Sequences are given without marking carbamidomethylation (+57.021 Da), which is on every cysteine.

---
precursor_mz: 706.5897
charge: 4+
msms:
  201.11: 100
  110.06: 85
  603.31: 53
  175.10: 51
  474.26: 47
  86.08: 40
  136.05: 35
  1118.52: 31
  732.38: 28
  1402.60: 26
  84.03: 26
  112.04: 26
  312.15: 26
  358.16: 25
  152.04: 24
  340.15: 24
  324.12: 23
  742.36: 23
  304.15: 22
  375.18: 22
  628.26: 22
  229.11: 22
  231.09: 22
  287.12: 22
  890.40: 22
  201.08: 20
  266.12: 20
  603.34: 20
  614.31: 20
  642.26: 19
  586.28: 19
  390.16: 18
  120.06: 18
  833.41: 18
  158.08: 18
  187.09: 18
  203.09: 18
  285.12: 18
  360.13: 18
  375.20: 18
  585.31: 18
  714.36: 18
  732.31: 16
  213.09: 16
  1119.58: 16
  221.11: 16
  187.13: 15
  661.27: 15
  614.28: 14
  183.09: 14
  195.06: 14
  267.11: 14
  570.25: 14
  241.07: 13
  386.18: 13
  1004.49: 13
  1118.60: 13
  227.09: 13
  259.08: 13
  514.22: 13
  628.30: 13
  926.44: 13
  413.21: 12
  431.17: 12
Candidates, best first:
1. DITFHQFDGGHM(ox)FLLSQTEEVAER [0.90]
Modifications: oxidation on M12
Molecular formula: C124H183N33O41S
Intensity explained: 17%
Bonds covered: 7 of 23
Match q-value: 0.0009
Protein match: Surfactin synthase thioesterase subunit (srfAD, Q08788)
Position in protein: 206-229
Species: Bacillus subtilis
Precursor neutral mass: 2822.330 Da
Stretches of unproven order: D1-H5, F7-M12, F13-Q17, T18-E19, A22-R24
Annotation: {"375.20": "y3", "474.26": "y4", "603.31": "y5", "833.41": "y7", "614.28": "b5", "742.36": "b6", "1402.60": "b12", "585.31": "y5-H2O", "586.28": "y5-NH3", "714.36": "y6-H2O"}

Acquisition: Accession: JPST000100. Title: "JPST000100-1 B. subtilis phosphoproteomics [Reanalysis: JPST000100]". Sample organism: Bacillus subtilis. Sample details: extract: phosphopeptide enrichment. Proteolysis was carried out with trypsin. The mass spectrometer used for acquisition was TripleTOF 5600.